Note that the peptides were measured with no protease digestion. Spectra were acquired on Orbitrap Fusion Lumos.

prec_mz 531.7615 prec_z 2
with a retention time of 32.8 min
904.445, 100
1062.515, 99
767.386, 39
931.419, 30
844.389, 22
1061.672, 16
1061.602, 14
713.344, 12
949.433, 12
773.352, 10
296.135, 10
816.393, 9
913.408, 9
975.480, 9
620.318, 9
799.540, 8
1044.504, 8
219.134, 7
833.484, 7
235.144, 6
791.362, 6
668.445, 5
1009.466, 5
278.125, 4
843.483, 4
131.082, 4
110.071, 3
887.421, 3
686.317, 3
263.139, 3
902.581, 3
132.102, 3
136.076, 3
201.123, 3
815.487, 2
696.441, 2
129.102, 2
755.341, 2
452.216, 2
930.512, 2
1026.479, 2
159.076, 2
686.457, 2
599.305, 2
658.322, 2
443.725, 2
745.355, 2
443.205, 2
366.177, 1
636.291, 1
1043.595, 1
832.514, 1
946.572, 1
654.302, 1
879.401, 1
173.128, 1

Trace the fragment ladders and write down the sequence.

Precursor m/z = 531.7615, charge = 2+, neutral mass = 1061.508 Da.

y ladder from the C-terminus, baseline water + proton = 19.018:
y1 132.102: +113.084 = L/I
y2 219.134: +87.032 = S
y? 620.318: +401.184 = a gap, left open
y? 767.386: +147.068 = F
y? 904.445: +137.059 = H
y? 975.480: +71.035 = A
Gap from the last y ion to MH+: 87.04 = S

Start at 1.007 (a proton) and follow the b series from the N-terminus:
b2 159.076: +158.069 = a gap consistent with A + S, or G + T
b3 296.135: +137.059 = H
b4 443.205: +147.070 = F
b5 599.305: +156.100 = R
b6 713.344: +114.039 = N
b7 844.389: +131.045 = M
b8 931.419: +87.030 = S
Difference between MH+ less water and the last b ion: 113.09 = L/I

The peptide that matches is SAHFRNMSL, with a calculated mass of 1061.508 Da. Note that the steps do not separate L from I.

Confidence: very high
Peak labels:
immonium H	110.071
a2	131.082
y1	132.102
b2	159.076
y2-H2O	201.123
y2	219.134
b3-H2O	278.125
b3	296.135
b4	443.205
y7-H2O++	443.725
b5	599.305
y5	620.318
b6	713.344
y6	767.386
a7	816.393
b7	844.389
y7-NH3	887.421
y7	904.445
b8-H2O	913.408
b8	931.419
y8	975.480
precursor	1062.515
Probably mixed in: DIHHKVLSL (2+, m/z 531.31): b3 366.177, y6 696.441, b7 843.483, b8 930.512